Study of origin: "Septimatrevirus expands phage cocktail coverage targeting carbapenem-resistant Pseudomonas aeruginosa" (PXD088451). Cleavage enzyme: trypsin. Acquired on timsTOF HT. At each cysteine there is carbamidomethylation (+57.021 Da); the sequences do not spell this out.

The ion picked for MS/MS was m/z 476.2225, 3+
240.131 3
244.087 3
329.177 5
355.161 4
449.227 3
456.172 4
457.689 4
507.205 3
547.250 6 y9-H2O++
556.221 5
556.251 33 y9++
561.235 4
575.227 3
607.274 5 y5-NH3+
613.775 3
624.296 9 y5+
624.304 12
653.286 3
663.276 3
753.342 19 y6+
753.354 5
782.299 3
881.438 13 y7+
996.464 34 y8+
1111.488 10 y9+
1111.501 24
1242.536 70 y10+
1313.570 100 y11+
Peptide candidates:
- IAMN[+0.9840]DKEYDQAK | confident
Mods: deamidation on N4
Chemical formula: C60H95N15O23S
Monoisotopic mass: 1425.6446 Da
Mass error: +0.8 ppm
Share of listed intensity explained: 76%
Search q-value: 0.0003
Precursor neutral mass: 1425.646 Da
Residues the ladder does not order: Y8-K12